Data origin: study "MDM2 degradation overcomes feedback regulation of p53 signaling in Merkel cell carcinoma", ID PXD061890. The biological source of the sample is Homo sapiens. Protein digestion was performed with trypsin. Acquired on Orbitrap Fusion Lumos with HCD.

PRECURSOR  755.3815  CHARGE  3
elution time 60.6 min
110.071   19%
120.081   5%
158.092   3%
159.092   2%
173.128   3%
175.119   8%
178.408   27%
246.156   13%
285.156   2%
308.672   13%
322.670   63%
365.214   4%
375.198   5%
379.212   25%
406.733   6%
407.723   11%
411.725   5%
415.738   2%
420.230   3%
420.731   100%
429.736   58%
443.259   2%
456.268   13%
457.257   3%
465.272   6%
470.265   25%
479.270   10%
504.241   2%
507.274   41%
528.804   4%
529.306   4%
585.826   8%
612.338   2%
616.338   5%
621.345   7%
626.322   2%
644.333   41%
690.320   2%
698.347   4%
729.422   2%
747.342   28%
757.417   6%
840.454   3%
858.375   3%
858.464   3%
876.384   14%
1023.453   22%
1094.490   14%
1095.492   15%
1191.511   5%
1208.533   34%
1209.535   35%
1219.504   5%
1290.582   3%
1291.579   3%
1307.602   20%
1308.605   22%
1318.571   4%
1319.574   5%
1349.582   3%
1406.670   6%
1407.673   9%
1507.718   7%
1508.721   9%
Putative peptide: [TMTpro]-SDHLTVVNAFEGWEEAR, probability 99%
PTMs: a TMTpro tag on the N-terminus; Formula: C94[13C]7H151N25[15N]2O32; Calculated mass: 2263.1194 Da; Source protein: ATP-dependent DNA/RNA helicase DHX36 (DHX36, Q9H2U1); Position in protein: 754-770; Protein's organism: Homo sapiens
Marked peaks:
110.071: H immonium
120.081: F immonium
158.092: y1-NH3
159.092: W immonium
175.119: y1
246.156: y2
285.156: int VNA
322.670: b3 2+
375.198: y3
379.212: b4 2+
420.731: b5-H2O 2+
429.736: b5 2+
470.265: b6-H2O 2+
479.270: b6 2+
504.241: y4
507.274: b2
528.804: b7 2+
529.306: b7 2+ isotope
585.826: b8 2+
612.338: b9-H2O 2+
616.338: a3
621.345: b9 2+
626.322: b3-H2O
644.333: b3
690.320: y5
729.422: a4
747.342: y6
757.417: b4
840.454: b5-H2O
858.375: y7-H2O
858.464: b5
876.384: y7
1023.453: y8
1094.490: y9
1095.492: y9 isotope
1191.511: y10-NH3
1208.533: y10
1209.535: y10 isotope
1290.582: y11-NH3
1291.579: y11-NH3 isotope
1307.602: y11
1308.605: y11 isotope
1406.670: y12
1407.673: y12 isotope
1507.718: y13
1508.721: y13 isotope